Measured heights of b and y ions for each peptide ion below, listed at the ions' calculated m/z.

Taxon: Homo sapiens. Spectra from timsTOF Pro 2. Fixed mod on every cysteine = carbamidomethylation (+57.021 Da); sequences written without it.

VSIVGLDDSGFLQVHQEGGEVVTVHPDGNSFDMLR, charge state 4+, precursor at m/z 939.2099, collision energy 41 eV
300.192 = 100.0 (b(3))
399.260 = 96.8 (b(4))
419.243 = 85.7 (y(3))
456.282 = 95.2 (b(5))
569.366 = 65.1 (b(6))
576.261 = 17.5 (y(10)++)
644.791 = 84.1 (y(11)++)
684.393 = 17.5 (b(7))
799.420 = 33.3 (b(8))
843.917 = 54.0 (y(15)++)
939.435 = 76.2 (y(8))
941.471 = 15.9 (b(18)++)
965.460 = 76.2 (y(18)++)
1034.503 = 77.8 (b(20)++)
1084.037 = 20.6 (b(21)++)
1094.010 = 47.6 (y(20)++)
1151.515 = 74.6 (y(10))
1162.540 = 38.1 (y(21)++)
1212.074 = 44.4 (y(22)++)
1332.645 = 20.6 (y(24)++)

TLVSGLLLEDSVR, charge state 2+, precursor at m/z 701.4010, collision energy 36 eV
215.139 = 42.4 (b(2))
274.187 = 52.5 (y(2))
314.207 = 39.4 (b(3))
361.219 = 27.3 (y(3))
401.239 = 43.4 (b(4))
476.246 = 30.3 (y(4))
571.345 = 36.4 (b(6))
605.289 = 20.2 (y(5))
684.429 = 42.4 (b(7))
718.373 = 100.0 (y(6))
831.457 = 64.6 (y(7))
926.556 = 42.4 (b(9))
944.541 = 21.2 (y(8))
1001.563 = 30.3 (y(9))
1088.595 = 22.2 (y(10))
1187.663 = 28.3 (y(11))

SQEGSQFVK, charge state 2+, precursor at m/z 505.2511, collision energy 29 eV
216.098 = 21.6 (b(2))
246.181 = 11.4 (y(2))
345.140 = 14.6 (b(3))
393.250 = 18.6 (y(3))
402.162 = 14.9 (b(4))
489.194 = 11.2 (b(5))
521.308 = 22.6 (y(4))
608.340 = 6.5 (y(5))
617.253 = 9.9 (b(6))
665.362 = 46.1 (y(6))
794.404 = 100.0 (y(7))
922.463 = 10.2 (y(8))

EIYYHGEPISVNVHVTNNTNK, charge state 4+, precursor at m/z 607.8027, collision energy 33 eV
261.156 = 18.6 (y(2))
362.203 = 25.6 (y(3))
464.236 = 28.9 (y(8)++)
476.246 = 17.3 (y(4))
570.791 = 36.5 (y(10)++)
590.289 = 18.6 (y(5))
620.326 = 30.1 (y(11)++)
663.842 = 100.0 (y(12)++)
691.337 = 41.0 (y(6))
706.320 = 6.4 (b(5))
720.384 = 36.5 (y(13)++)
763.341 = 16.0 (b(6))
768.910 = 16.0 (y(14)++)
790.405 = 9.6 (y(7))
861.942 = 25.0 (y(16)++)
892.384 = 28.9 (b(7))
927.464 = 19.2 (y(8))
1102.520 = 6.4 (b(9))
1140.576 = 16.0 (y(10))

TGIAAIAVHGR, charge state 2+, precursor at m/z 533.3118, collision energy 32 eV
272.160 = 57.9 (b(3))
343.198 = 51.3 (b(4))
369.199 = 56.6 (y(3))
414.235 = 56.6 (b(5))
468.268 = 32.9 (y(4))
539.305 = 65.8 (y(5))
598.356 = 13.2 (b(7))
652.389 = 100.0 (y(6))
723.426 = 68.4 (y(7))
794.463 = 63.1 (y(8))
907.547 = 29.0 (y(9))
964.569 = 29.0 (y(10))